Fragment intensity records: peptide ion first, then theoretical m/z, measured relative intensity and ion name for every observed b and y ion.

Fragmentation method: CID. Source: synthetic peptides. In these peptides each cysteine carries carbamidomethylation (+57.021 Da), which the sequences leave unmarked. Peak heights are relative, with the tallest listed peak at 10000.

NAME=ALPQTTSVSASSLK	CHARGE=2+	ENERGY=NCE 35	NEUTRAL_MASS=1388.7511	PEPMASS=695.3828
picco 592.330 int. 300 y6
picco 603.322 int. 10000 y12²⁺
picco 612.335 int. 100 b6
picco 778.430 int. 200 y8
picco 879.478 int. 200 y9
picco 980.526 int. 200 y10
picco 1043.537 int. 100 b11
picco 1205.637 int. 200 y12

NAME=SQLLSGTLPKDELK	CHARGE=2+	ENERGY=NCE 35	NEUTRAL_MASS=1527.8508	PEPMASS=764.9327
picco 216.098 int. 400 b2
picco 260.197 int. 900 y2
picco 329.182 int. 2900 b3
picco 389.239 int. 500 y3
picco 442.266 int. 800 b4
picco 472.277 int. 100 y8²⁺
picco 504.266 int. 800 y4
picco 513.303 int. 100 b10²⁺
picco 529.298 int. 600 b5
picco 544.303 int. 600 y10²⁺
picco 586.320 int. 100 b6
picco 600.845 int. 2000 y11²⁺
picco 632.361 int. 900 y5
picco 635.338 int. 500 b12²⁺
picco 657.387 int. 4500 y12²⁺
picco 687.367 int. 600 b7
picco 691.880 int. 200 b13²⁺
picco 721.417 int. 500 y13²⁺
picco 729.414 int. 8701 y6
picco 800.451 int. 800 b8
picco 842.498 int. 2100 y7
picco 897.504 int. 200 b9
picco 943.546 int. 1801 y8
picco 1000.567 int. 5898 y9
picco 1025.599 int. 300 b10
picco 1087.599 int. 10000 y10
picco 1140.626 int. 1500 b11
picco 1200.683 int. 3301 y11
picco 1269.668 int. 3301 b12
picco 1313.767 int. 1400 y12
picco 1382.753 int. 1400 b13

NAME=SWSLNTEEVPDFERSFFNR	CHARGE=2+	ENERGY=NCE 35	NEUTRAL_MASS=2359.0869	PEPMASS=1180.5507
picco 436.230 int. 200 y3
picco 474.235 int. 200 b4
picco 583.299 int. 400 y4
picco 588.278 int. 100 b5
picco 609.289 int. 100 y9²⁺
picco 657.815 int. 600 y10²⁺
picco 670.331 int. 1801 y5
picco 689.325 int. 200 b6
picco 707.349 int. 1100 y11²⁺
picco 771.870 int. 1700 y12²⁺
picco 818.368 int. 200 b7
picco 826.432 int. 1300 y6
picco 836.392 int. 300 y13²⁺
picco 886.916 int. 600 y14²⁺
picco 943.937 int. 400 y15²⁺
picco 947.411 int. 1100 b8
picco 955.474 int. 200 y7
picco 1000.479 int. 500 y16²⁺
picco 1036.473 int. 100 b17²⁺
picco 1043.995 int. 1200 y17²⁺
picco 1046.479 int. 800 b9
picco 1102.543 int. 10000 y8
picco 1137.035 int. 600 y18²⁺
picco 1143.532 int. 200 b10
picco 1217.570 int. 200 y9
picco 1258.559 int. 700 b11
picco 1314.623 int. 1700 y10
picco 1413.691 int. 1200 y11
picco 1534.670 int. 300 b13
picco 1542.734 int. 300 y12
picco 1690.771 int. 600 b14
picco 1777.803 int. 200 b15
picco 1924.871 int. 200 b16

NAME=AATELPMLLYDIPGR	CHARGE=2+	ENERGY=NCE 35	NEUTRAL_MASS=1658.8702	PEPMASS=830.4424
picco 329.193 int. 3701 y3
picco 373.172 int. 300 b4
picco 442.277 int. 2100 y4
picco 486.256 int. 2100 b5
picco 557.304 int. 1600 y5
picco 583.309 int. 200 b6
picco 587.818 int. 300 y10²⁺
picco 644.360 int. 600 y11²⁺
picco 708.881 int. 400 y12²⁺
picco 714.349 int. 700 b7
picco 720.367 int. 3799 y6
picco 759.405 int. 800 y13²⁺
picco 794.924 int. 400 y14²⁺
picco 940.517 int. 2200 b9
picco 946.536 int. 700 y8
picco 1077.576 int. 200 y9
picco 1103.581 int. 1000 b10
picco 1174.629 int. 10000 y10
picco 1218.608 int. 1300 b11
picco 1287.713 int. 700 y11
picco 1331.692 int. 3701 b12

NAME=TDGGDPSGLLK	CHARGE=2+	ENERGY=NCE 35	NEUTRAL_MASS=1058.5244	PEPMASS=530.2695
picco 217.082 int. 3000 b2
picco 260.197 int. 1500 y2
picco 274.103 int. 400 b3
picco 331.125 int. 300 b4
picco 373.281 int. 100 y3
picco 422.232 int. 300 y9²⁺
picco 430.302 int. 300 y4
picco 446.152 int. 3899 b5
picco 479.746 int. 300 y10²⁺
picco 517.334 int. 300 y5
picco 614.387 int. 10000 y6
picco 630.237 int. 100 b7
picco 729.414 int. 1500 y7
picco 786.436 int. 1000 y8
picco 800.342 int. 1000 b9
picco 843.457 int. 9199 y9
picco 913.426 int. 600 b10
picco 958.484 int. 400 y10

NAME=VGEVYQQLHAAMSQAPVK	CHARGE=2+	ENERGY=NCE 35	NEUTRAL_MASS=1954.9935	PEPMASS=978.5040
picco 286.140 int. 300 b3
picco 343.234 int. 1801 y3
picco 385.208 int. 300 b4
picco 414.271 int. 1100 y4
picco 520.271 int. 300 y10²⁺
picco 542.330 int. 300 y5
picco 548.271 int. 400 b5
picco 576.813 int. 200 y11²⁺
picco 598.807 int. 300 b11²⁺
picco 629.362 int. 2200 y6
picco 640.843 int. 200 y12²⁺
picco 664.327 int. 200 b12²⁺
picco 676.330 int. 500 b6
picco 704.872 int. 400 y13²⁺
picco 707.843 int. 400 b13²⁺
picco 760.402 int. 2800 y7
picco 771.872 int. 400 b14²⁺
picco 786.404 int. 3101 y14²⁺
picco 804.389 int. 900 b7
picco 807.391 int. 1000 b15²⁺
picco 831.439 int. 4700 y8
picco 835.938 int. 2200 y15²⁺
picco 855.917 int. 400 b16²⁺
picco 900.459 int. 1000 y16²⁺
picco 902.476 int. 7100 y9
picco 905.451 int. 700 b17²⁺
picco 917.473 int. 1801 b8
picco 928.970 int. 2100 y17²⁺
picco 1039.535 int. 10000 y10
picco 1054.532 int. 3899 b9
picco 1125.569 int. 4700 b10
picco 1152.619 int. 4500 y11
picco 1196.606 int. 3101 b11
picco 1280.678 int. 2100 y12
picco 1327.646 int. 3501 b12
picco 1408.737 int. 1500 y13
picco 1414.678 int. 600 b13
picco 1542.737 int. 1400 b14
picco 1571.800 int. 1400 y14
picco 1613.774 int. 5200 b15
picco 1809.895 int. 300 b17

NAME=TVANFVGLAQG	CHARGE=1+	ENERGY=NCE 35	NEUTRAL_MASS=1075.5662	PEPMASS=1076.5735
picco 386.203 int. 100 b4
picco 445.241 int. 400 y5
picco 533.272 int. 400 b5
picco 544.309 int. 1200 y6
picco 632.340 int. 1200 b6
picco 689.362 int. 300 b7
picco 691.377 int. 900 y7
picco 802.446 int. 2700 b8
picco 805.420 int. 800 y8
picco 873.483 int. 4700 b9
picco 876.457 int. 1600 y9
picco 975.526 int. 200 y10
picco 1001.541 int. 10000 b10

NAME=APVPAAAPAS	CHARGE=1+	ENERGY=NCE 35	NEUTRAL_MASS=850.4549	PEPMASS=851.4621
picco 268.166 int. 100 b3
picco 274.140 int. 400 y3
picco 345.177 int. 200 y4
picco 365.218 int. 300 b4
picco 436.255 int. 1100 b5
picco 507.293 int. 2100 b6
picco 578.330 int. 10000 b7
picco 584.304 int. 7002 y7
picco 675.382 int. 400 b8
picco 683.372 int. 400 y8
picco 746.420 int. 1700 b9

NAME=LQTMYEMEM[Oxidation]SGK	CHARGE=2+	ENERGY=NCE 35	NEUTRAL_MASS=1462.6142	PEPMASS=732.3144
picco 242.150 int. 1443 b2
picco 291.166 int. 412 y3
picco 343.198 int. 928 b3
picco 438.202 int. 825 y4
picco 474.238 int. 412 b4
picco 561.219 int. 206 y9²⁺
picco 567.244 int. 1134 y5
picco 611.743 int. 206 y10²⁺
picco 637.301 int. 515 b5
picco 675.772 int. 619 y11²⁺
picco 698.285 int. 1753 y6
picco 766.344 int. 515 b6
picco 827.327 int. 2578 y7
picco 897.384 int. 309 b7
picco 990.391 int. 5054 y8
picco 1026.427 int. 412 b8
picco 1121.431 int. 2886 y9
picco 1173.463 int. 515 b9
picco 1222.479 int. 10000 y10
picco 1260.495 int. 309 b10
picco 1317.516 int. 206 b11

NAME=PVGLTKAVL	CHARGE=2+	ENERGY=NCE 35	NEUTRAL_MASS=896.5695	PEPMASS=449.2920
picco 132.102 int. 200 y1
picco 197.128 int. 2900 b2
picco 231.170 int. 400 y2
picco 254.150 int. 600 b3
picco 334.211 int. 400 b7²⁺
picco 367.234 int. 1000 b4
picco 383.745 int. 4099 b8²⁺
picco 400.766 int. 200 y8²⁺
picco 430.302 int. 400 y4
picco 468.282 int. 500 b5
picco 531.350 int. 1801 y5
picco 596.377 int. 800 b6
picco 644.434 int. 400 y6
picco 667.414 int. 800 b7
picco 701.456 int. 10000 y7
picco 766.482 int. 1801 b8
picco 800.524 int. 900 y8

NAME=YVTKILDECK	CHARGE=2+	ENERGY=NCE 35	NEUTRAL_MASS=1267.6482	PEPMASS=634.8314
picco 263.139 int. 1200 b2
picco 307.143 int. 3601 y2
picco 364.187 int. 800 b3
picco 436.186 int. 5801 y3
picco 453.242 int. 700 y7²⁺
picco 492.282 int. 900 b4
picco 503.766 int. 7598 y8²⁺
picco 551.213 int. 3501 y4
picco 553.300 int. 1400 y9²⁺
picco 561.779 int. 100 b9²⁺
picco 605.366 int. 2900 b5
picco 664.297 int. 5801 y5
picco 718.450 int. 2000 b6
picco 777.381 int. 7500 y6
picco 833.477 int. 10000 b7
picco 905.476 int. 2400 y7
picco 962.519 int. 2700 b8
picco 1006.524 int. 6401 y8
picco 1105.592 int. 200 y9
picco 1122.550 int. 900 b9

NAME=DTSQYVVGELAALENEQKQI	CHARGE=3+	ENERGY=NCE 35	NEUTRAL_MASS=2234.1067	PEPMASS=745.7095
picco 217.082 int. 300 b2
picco 258.661 int. 200 y4²⁺
picco 260.160 int. 600 y2
picco 388.255 int. 1000 y3
picco 432.173 int. 500 b4
picco 444.725 int. 100 y7²⁺
picco 501.267 int. 800 y8²⁺
picco 516.314 int. 400 y4
picco 572.304 int. 300 y10²⁺
picco 595.236 int. 1300 b5
picco 628.846 int. 1100 y11²⁺
picco 645.357 int. 400 y5
picco 693.367 int. 500 y12²⁺
picco 694.304 int. 2100 b6
picco 721.878 int. 1100 y13²⁺
picco 759.400 int. 800 y6
picco 771.412 int. 1100 y14²⁺
picco 793.373 int. 2500 b7
picco 820.946 int. 800 y15²⁺
picco 850.394 int. 300 b8
picco 888.442 int. 800 y7
picco 902.478 int. 2100 y16²⁺
picco 966.507 int. 1400 y17²⁺
picco 979.437 int. 1500 b9
picco 988.484 int. 1700 b18²⁺
picco 1001.526 int. 2000 y8
picco 1010.023 int. 4600 y18²⁺
picco 1052.513 int. 10000 b19²⁺
picco 1072.563 int. 200 y9
picco 1092.521 int. 900 b10
picco 1163.558 int. 1300 b11
picco 1234.595 int. 1300 b12
picco 1347.679 int. 1100 b13
picco 1476.722 int. 300 b14
picco 1847.866 int. 100 b17

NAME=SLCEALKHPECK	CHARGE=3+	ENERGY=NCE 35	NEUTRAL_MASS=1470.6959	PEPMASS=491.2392
picco 201.123 int. 700 b2
picco 267.123 int. 500 y4²⁺
picco 307.143 int. 600 y2
picco 335.652 int. 300 y5²⁺
picco 361.154 int. 600 b3
picco 456.242 int. 500 y7²⁺
picco 470.239 int. 400 b8²⁺
picco 533.239 int. 1500 y4
picco 556.282 int. 1200 y9²⁺
picco 561.234 int. 200 b5
picco 583.287 int. 800 b10²⁺
picco 636.297 int. 10000 y10²⁺
picco 663.302 int. 200 b11²⁺
picco 670.298 int. 500 y5
picco 692.839 int. 200 y11²⁺
picco 798.393 int. 200 y6